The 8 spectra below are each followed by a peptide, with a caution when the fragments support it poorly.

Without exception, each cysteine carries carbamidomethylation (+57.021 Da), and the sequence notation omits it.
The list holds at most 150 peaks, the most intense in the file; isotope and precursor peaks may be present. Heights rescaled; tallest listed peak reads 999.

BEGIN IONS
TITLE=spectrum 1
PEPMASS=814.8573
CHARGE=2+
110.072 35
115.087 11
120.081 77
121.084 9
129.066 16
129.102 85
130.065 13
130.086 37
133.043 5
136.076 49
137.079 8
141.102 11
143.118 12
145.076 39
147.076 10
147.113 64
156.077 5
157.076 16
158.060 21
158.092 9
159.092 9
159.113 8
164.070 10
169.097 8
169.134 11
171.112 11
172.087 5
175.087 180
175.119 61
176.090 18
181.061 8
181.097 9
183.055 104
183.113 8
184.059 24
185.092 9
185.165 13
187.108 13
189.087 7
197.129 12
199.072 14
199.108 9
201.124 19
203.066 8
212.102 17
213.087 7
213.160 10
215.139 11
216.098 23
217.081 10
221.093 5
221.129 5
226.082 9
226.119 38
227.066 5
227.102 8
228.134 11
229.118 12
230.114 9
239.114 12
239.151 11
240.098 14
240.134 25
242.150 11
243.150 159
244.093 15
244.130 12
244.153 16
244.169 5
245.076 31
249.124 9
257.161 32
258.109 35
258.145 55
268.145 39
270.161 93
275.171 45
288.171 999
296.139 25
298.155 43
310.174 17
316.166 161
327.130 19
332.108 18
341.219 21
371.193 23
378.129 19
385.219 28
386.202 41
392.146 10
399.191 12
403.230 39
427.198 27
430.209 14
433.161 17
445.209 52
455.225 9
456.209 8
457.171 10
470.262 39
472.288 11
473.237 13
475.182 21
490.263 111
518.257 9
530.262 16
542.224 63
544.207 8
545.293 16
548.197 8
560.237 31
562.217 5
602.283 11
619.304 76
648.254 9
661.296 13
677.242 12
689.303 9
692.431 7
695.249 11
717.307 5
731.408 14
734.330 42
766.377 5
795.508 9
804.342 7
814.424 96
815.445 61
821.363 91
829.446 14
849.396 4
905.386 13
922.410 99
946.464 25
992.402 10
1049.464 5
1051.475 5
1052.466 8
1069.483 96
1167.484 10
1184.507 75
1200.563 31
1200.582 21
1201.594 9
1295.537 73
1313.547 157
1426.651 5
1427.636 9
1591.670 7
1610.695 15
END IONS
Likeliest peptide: W[Oxidation]IEDFTSDESQQK [leaning]
Fragment annotation: 288.171 a2, 175.087 a1, 316.166 b2, 1313.547 y11, 490.263 y4, 922.410 y8, 1069.483 y9, 821.363 y7, 129.102 y1-H2O, 120.081 imm. F, 619.304 y5, 1184.507 y10, 1295.537 y11-H2O, 147.113 y1, 542.224 b4-H2O, 258.145 y2-NH3, 445.209 b3, 275.171 y2, 298.155 b2-H2O, 734.330 y6, 386.202 y3-NH3, 403.230 y3, 130.086 y1-NH3, 257.161 y2-H2O, 245.076 internal ED, 560.237 b4, 385.219 y3-H2O, 427.198 b3-H2O, 216.098 internal SQ, 176.090 a1+i, 332.108 internal SDE, 199.072 internal ES-H2O, 905.386 y8-NH3, 473.237 y4-NH3, 602.283 y5-NH3, 992.402 b8-H2O, 392.146 internal EDF, 1167.484 y10-NH3, 217.081 internal ES, 249.124 internal FT, 121.084 imm. F+i, 159.092 imm. W, 203.066 internal SD, 189.087 internal TS, 804.342 y7-NH3, 221.129 internal FT-CO, 227.066 internal ED-H2O, 1051.475 y9-H2O, 717.307 y6-NH3

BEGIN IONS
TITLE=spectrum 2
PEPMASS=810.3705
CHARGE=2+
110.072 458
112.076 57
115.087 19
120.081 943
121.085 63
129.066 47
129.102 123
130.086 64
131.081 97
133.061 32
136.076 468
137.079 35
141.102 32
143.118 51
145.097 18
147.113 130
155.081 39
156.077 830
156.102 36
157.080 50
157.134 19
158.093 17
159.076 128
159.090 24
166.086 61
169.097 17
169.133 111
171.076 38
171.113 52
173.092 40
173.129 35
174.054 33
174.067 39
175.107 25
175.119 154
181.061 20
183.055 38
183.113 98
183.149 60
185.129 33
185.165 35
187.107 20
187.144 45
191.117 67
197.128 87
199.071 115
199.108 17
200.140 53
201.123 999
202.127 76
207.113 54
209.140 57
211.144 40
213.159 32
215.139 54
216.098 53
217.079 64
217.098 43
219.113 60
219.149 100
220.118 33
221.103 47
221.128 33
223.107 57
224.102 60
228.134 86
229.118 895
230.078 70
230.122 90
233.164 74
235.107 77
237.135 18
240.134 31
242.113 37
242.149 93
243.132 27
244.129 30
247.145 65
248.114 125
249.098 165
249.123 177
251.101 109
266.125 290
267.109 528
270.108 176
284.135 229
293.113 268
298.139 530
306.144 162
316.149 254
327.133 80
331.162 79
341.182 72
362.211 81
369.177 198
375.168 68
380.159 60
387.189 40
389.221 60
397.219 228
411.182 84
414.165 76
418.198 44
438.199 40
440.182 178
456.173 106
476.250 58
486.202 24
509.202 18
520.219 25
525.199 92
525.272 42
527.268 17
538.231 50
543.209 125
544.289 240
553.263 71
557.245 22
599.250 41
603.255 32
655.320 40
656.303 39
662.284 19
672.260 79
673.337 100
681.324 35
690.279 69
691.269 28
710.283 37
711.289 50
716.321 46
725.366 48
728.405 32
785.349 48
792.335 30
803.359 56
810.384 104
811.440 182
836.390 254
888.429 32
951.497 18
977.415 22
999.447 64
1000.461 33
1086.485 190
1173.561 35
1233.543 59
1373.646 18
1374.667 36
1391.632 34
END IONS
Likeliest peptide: VESAFSYYEFLQH [confident]
Bonds covered: 11 of 12
Fragment annotation: 201.123 a2, 120.081 imm. F, 229.118 b2, 156.077 y1, 298.139 b3-H2O, 267.109 y2-NH3, 136.076 imm. Y, 110.072 imm. H, 266.125 y2-H2O, 293.113 internal YE, 316.149 b3, 836.390 y6, 544.289 y4, 284.135 y2, 397.219 y3, 369.177 b4-H2O, 1086.485 y8, 440.182 internal YEF, 306.144 internal SAF, 159.076 internal SA, 543.209 internal SYYE, 251.101 internal SY, 456.173 internal YYE, 673.337 y5, 131.081 internal SA-CO, 242.149 internal LQ, 230.122 b2+i, 327.133 internal YY, 235.107 internal FS, 414.165 internal SYY, 202.127 a2+i, 553.263 internal YEFL, 191.117 internal AF-CO, 999.447 y7, 121.085 imm. F+i, 389.221 internal FLQ, 219.113 internal AF, 1233.543 y9, 223.107 internal SY-CO, 207.113 internal FS-CO, 157.080 y1+i, 217.098 internal FS-H2O, 655.320 y5-H2O, 387.189 b4, 656.303 y5-NH3, 137.079 imm. Y+i, 1391.632 y11, 527.268 y4-NH3

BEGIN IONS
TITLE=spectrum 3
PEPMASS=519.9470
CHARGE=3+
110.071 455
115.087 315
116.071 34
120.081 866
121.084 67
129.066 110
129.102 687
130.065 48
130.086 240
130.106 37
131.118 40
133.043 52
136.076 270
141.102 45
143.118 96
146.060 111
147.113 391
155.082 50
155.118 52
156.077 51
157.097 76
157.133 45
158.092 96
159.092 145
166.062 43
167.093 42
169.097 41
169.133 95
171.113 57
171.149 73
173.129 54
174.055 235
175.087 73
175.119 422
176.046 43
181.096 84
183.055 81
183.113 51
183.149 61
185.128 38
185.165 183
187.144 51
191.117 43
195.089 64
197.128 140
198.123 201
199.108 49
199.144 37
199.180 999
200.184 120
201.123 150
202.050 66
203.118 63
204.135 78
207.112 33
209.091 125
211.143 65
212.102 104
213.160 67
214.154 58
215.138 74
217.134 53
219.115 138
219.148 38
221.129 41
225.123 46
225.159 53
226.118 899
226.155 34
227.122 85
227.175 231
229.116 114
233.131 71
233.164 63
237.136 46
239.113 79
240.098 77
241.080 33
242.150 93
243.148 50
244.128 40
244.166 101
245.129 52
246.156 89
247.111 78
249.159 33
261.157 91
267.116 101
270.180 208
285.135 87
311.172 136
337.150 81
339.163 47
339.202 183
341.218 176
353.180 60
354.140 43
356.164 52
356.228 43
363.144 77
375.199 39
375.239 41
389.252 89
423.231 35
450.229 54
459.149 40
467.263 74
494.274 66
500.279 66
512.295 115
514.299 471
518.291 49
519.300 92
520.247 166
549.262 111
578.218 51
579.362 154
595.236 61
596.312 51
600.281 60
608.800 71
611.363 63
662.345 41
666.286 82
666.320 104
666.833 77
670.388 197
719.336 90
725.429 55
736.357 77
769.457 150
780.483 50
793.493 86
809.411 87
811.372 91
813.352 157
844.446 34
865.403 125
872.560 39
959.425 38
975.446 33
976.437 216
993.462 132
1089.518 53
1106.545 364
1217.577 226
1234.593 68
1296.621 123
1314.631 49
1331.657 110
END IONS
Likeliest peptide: LLPQLQEW[Dioxidation]ENKK [fairly confident]
Bonds covered: 9 of 11
Fragment annotation: 199.180 a2, 129.102 y1-H2O, 147.113 y1, 1106.545 y8, 130.086 y1-NH3, 227.175 b2, 1217.577 y9-NH3, 976.437 y7-NH3, 339.202 internal LPQ, 159.092 imm. W, 993.462 y7, 865.403 y6, 200.184 a2+i, 1331.657 y10, 719.336 y5-NH3, 389.252 y3, 736.357 y5, 467.263 internal PQLQ, 608.800 y9-H2O^2, 1234.593 y9, 500.279 y4-H2O, 1089.518 y8-NH3, 1314.631 y10-NH3, 518.291 y4, 130.106 y1-H2O+i, 975.446 y7-H2O

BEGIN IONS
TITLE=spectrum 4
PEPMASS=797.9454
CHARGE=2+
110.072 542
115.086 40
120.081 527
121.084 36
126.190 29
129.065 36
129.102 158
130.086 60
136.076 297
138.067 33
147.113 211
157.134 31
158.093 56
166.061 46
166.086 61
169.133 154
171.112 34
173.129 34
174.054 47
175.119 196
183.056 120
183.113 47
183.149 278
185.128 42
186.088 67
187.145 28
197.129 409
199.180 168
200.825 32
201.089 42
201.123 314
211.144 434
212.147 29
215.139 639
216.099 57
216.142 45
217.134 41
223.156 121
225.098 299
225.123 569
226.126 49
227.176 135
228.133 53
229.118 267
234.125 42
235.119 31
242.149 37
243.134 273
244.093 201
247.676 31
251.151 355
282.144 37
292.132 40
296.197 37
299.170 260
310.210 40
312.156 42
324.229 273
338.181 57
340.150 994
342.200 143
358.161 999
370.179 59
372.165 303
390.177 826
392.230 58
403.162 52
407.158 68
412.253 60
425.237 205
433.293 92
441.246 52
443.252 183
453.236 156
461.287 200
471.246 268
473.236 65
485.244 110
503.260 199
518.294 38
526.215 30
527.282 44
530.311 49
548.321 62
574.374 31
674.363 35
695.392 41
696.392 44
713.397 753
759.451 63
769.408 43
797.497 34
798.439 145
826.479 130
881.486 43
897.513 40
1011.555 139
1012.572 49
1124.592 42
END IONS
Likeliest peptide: ELDLINALPILHSF [confident]
Bonds covered: 10 of 13
Fragment annotation: 358.161 b3, 340.150 b3-H2O, 390.177 y3, 713.397 y6, 215.139 a2, 225.123 b2-H2O, 110.072 imm. H, 120.081 imm. F, 211.144 internal LP, 251.151 internal LH, 201.123 internal LD-CO, 372.165 y3-H2O, 225.098 internal HS, 183.149 internal LP-CO, 243.134 b2, 324.229 internal LPI, 471.246 b4, 229.118 internal LD, 299.170 internal INA, 461.287 internal PILH, 503.260 y4, 443.252 a4, 199.180 internal LI-CO, 453.236 b4-H2O, 342.200 internal LDL, 1011.555 y9, 227.176 internal LI, 826.479 y7, 223.156 internal LH-CO, 186.088 internal NA, 548.321 internal PILHS, 166.086 y1, 412.253 internal LINA, 338.181 internal LHS, 158.093 internal NA-CO, 228.133 internal IN, 226.126 b2-H2O+i, 216.142 a2+i, 769.408 b7, 185.128 internal AL, 695.392 y6-H2O, 897.513 y8, 121.084 imm. F+i, 157.134 internal AL-CO, 212.147 internal LP+i

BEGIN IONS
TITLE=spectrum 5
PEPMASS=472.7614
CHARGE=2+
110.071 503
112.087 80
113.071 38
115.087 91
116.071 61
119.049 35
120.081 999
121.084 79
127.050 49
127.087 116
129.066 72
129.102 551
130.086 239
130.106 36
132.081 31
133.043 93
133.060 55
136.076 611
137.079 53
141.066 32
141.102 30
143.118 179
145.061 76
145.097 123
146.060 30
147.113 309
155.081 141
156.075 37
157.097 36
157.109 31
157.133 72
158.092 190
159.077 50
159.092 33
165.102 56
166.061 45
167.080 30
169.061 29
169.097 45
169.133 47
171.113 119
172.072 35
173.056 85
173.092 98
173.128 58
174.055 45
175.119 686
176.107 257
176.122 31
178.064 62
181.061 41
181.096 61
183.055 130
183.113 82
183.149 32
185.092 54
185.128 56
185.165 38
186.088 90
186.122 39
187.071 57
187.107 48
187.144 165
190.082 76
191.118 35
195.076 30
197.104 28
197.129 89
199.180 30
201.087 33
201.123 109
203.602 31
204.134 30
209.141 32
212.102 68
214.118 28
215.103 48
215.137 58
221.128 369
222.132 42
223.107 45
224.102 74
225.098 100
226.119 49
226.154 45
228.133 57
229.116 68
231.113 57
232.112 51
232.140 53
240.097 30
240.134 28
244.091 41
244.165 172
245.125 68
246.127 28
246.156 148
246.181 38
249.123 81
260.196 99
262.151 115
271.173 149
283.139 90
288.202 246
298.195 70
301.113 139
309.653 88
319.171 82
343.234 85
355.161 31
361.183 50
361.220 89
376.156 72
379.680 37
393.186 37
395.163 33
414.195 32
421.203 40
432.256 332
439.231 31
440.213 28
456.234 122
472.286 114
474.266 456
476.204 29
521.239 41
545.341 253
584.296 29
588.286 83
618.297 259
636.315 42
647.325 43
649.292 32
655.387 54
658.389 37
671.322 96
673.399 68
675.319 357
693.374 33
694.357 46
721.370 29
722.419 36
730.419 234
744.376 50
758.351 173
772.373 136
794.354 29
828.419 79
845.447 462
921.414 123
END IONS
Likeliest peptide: VN[Deamidated]GQLAVSR [confident]
Bonds covered: 8 of 8
Fragment annotation: 175.119 y1, 845.447 y8, 432.256 y4, 545.341 y5, 730.419 y7, 158.092 y1-NH3, 301.113 internal N[Deamidated]GQ, 262.151 y2, 361.220 y3, 112.087 imm. R-NH3, 828.419 y8-NH3, 673.399 y6, 245.125 y2-NH3, 655.387 y6-H2O, 215.103 b2, 187.107 a2, 157.109 y1-H2O, 176.122 y1+i, 246.127 y2-NH3+i

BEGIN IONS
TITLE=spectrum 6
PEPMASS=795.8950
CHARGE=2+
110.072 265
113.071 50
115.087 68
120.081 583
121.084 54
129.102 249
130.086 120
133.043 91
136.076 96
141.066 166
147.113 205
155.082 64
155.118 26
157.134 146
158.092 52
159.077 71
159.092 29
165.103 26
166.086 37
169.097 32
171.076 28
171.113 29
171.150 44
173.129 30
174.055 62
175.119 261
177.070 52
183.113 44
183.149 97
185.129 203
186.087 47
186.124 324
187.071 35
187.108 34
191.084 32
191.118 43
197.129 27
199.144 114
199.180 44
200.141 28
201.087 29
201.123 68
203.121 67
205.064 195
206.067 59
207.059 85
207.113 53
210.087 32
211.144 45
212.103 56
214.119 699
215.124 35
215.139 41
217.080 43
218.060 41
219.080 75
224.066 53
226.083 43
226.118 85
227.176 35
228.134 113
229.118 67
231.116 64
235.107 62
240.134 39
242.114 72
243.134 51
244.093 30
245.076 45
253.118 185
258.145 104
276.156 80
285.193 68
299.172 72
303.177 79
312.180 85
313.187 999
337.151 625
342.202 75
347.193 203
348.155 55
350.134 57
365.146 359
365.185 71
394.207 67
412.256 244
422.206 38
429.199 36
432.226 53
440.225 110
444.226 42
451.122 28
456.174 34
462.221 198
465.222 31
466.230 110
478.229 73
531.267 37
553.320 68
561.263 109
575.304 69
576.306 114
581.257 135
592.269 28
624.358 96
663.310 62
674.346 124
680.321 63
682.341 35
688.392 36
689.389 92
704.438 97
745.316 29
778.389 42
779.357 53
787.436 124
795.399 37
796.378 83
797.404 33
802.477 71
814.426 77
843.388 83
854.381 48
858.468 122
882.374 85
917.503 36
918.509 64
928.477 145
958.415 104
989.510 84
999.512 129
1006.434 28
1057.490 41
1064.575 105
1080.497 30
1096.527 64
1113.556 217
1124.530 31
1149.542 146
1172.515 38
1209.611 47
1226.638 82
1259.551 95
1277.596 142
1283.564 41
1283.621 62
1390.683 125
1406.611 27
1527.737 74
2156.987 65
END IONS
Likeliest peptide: Q[Deamidated]ALQNKIDSMNAEK [doubtful]; QALQ[Deamidated]NKIDSMNAEK [doubtful]
Fragment annotation (first sequence): 129.102 y1-H2O, 147.113 y1, 347.193 y3, 1149.542 y10, 1277.596 y11, 999.512 b9, 1390.683 y12, 130.086 y1-NH3, 258.145 y2-H2O, 276.156 y2, 201.087 b2, 592.269 y5

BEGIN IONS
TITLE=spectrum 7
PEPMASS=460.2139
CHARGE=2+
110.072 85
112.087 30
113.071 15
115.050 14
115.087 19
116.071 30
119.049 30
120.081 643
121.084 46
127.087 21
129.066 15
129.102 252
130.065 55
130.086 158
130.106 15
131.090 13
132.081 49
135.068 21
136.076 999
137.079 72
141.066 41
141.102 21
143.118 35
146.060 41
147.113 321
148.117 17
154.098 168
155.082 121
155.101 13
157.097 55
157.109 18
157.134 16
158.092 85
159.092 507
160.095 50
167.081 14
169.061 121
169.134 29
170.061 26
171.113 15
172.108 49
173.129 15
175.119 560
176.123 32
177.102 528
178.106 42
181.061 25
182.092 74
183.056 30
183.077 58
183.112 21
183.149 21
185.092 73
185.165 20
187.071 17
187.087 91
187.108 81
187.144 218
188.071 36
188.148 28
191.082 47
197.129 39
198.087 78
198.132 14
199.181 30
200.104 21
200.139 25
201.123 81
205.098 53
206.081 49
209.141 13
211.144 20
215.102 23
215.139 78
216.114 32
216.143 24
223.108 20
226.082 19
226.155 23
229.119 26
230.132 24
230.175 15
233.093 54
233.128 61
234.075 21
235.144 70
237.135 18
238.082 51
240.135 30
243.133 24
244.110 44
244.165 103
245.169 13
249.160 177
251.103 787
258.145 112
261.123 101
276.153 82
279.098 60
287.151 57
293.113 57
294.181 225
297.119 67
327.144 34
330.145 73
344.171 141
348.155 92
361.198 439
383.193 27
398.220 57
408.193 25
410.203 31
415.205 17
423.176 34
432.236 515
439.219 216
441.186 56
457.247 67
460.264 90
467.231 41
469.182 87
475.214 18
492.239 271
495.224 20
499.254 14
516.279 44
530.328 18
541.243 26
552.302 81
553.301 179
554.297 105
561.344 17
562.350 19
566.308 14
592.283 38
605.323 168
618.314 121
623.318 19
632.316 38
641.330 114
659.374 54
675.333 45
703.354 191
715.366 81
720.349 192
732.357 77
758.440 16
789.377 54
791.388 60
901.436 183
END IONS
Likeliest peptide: EGGGWAWR at M+1 [confident]
Bonds covered: 7 of 7
Fragment annotation: 175.119 y1, 432.236 y3, 159.092 imm. W, 361.198 y2, 344.171 y2-NH3, 169.061 b2-H2O, 618.314 y4, 469.182 b5-H2O, 158.092 y1-NH3, 732.357 y6, 789.377 y7, 160.095 imm. W+i, 675.333 y5, 176.123 y1+i, 112.087 imm. R-NH3, 226.082 b3-H2O, 157.109 y1-H2O, 415.205 y3-NH3, 187.071 b2

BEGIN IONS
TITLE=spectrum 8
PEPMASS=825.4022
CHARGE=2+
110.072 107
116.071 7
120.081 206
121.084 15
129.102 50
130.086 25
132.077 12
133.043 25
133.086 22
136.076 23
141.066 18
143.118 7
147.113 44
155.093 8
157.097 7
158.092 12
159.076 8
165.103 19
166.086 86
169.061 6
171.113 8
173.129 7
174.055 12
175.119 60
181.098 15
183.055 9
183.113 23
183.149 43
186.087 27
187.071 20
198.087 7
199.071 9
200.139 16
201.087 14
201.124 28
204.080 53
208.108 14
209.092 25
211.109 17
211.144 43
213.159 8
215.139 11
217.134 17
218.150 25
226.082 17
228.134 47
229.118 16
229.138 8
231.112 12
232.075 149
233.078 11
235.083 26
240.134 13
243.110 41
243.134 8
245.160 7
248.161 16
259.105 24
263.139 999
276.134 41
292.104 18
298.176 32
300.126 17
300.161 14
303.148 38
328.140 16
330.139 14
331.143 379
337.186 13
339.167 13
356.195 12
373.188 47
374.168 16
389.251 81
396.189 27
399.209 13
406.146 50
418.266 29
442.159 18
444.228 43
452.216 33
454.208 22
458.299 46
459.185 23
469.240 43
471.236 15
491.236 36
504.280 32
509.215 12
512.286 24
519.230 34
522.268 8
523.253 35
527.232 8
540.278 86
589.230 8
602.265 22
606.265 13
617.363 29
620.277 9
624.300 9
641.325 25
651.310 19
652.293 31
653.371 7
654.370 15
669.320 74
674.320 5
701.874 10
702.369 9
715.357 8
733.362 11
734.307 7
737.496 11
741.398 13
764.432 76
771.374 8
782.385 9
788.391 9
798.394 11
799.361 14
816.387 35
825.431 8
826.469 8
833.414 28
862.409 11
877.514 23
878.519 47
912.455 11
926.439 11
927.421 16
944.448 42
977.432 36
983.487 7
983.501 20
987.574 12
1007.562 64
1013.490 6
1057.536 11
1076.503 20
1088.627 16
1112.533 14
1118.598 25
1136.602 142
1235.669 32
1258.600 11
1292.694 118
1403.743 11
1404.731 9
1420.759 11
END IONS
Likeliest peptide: CAVLPLSGNAEFQPF [confident]
Bonds covered: 10 of 14
Fragment annotation: 263.139 y2, 331.143 b3, 120.081 imm. F, 232.075 b2, 166.086 y1, 540.278 internal PLSGNA, 204.080 a2, 373.188 y3-H2O, 444.228 b4, 183.149 internal LP-CO, 211.144 internal LP, 469.240 internal PLSGN, 276.134 internal FQ, 243.110 internal GNA, 303.148 a3, 298.176 internal PLS, 201.124 internal LS, 186.087 internal NA, 133.043 a1, 259.105 internal SGN, 183.113 internal LS-H2O, 983.501 b10, 374.168 y3-NH3, 121.084 imm. F+i, 654.370 b6, 1112.533 b11, 330.139 internal SGNA, 201.087 internal AE, 741.398 b7, 158.092 internal NA-CO, 912.455 b9, 233.078 b2+i, 171.113 internal AV, 213.159 internal VL, 143.118 internal AV-CO, 173.129 internal LS-CO

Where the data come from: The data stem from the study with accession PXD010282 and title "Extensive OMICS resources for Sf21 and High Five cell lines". Species listed for the study: Spodoptera frugiperda and Trichoplusia ni. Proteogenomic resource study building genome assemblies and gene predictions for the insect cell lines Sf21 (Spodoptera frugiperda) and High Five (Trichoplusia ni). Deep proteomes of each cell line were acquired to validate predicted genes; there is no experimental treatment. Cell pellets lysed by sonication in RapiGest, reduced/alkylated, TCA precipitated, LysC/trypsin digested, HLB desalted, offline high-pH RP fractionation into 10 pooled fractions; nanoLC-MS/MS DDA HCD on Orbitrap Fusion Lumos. Enzyme: trypsin. Charge deconvolution was applied to those fragments whose charge was readable.